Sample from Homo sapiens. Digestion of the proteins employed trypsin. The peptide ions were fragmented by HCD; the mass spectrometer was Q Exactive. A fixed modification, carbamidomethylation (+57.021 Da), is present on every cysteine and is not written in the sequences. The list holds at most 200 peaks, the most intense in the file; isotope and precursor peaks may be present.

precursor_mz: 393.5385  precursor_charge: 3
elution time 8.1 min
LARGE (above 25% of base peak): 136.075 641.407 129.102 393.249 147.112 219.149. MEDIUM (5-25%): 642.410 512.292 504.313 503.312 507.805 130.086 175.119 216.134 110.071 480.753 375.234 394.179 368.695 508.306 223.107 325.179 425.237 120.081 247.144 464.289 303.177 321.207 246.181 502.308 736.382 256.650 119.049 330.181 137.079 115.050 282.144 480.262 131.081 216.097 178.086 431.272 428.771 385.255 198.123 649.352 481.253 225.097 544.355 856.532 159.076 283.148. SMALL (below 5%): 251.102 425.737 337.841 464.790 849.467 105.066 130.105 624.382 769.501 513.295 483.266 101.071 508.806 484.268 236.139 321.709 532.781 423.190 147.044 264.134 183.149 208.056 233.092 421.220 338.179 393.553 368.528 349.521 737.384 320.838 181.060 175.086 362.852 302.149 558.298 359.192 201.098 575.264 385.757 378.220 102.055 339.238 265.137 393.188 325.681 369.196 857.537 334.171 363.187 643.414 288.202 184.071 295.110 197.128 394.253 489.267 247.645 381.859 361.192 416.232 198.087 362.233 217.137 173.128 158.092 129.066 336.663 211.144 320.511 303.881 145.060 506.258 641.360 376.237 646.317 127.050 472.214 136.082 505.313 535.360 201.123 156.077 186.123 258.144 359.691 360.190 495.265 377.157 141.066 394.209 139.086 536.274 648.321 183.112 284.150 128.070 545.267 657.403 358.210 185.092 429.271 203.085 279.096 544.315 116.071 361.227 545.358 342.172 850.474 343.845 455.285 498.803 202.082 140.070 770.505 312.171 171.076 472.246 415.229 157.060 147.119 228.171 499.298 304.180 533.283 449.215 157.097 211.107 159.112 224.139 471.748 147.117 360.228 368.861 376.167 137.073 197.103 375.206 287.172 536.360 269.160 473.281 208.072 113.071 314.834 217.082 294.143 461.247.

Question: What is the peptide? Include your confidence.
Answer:
* GGSQLSHHSLR, firm, 99%

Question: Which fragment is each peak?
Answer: 101.071 = imm(Q) | 110.071 = imm(H) | 115.050 = b2 | 158.092 = y1-17 | 175.119 = y1 | 184.071 = b3-18 | 202.082 = b3 | 256.650 = y4^2 | 288.202 = y2 | 325.179 = y5^2 | 325.681 = y5^2 13C | 358.210 = y3-17 | 368.695 = y6^2 | 369.196 = y6^2 13C | 375.234 = y3 | 376.237 = y3 13C | 416.232 = y7-18^2 | 425.237 = y7^2 | 425.737 = y7^2 13C | 480.262 = y8-18^2 | 480.753 = y8-17^2 | 481.253 = y8-17^2 13C | 489.267 = y8^2 | 495.265 = y4-17 | 512.292 = y4 | 513.295 = y4 13C | 532.781 = y9^2 | 533.283 = y9^2 13C | 649.352 = y5 | 736.382 = y6 | 737.384 = y6 13C | 849.467 = y7 | 850.474 = y7 13C

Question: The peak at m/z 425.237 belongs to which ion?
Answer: m/z 425.237 is identified as y7^2, representing the last 7 residues (LSHHSLR), charge 2+.

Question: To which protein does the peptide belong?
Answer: Isoform 11 of Sorbin and SH3 domain-containing protein 1 (SORBS1, Q9BX66-11), residues 1164 to 1174.

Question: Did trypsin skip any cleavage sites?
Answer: None were missed.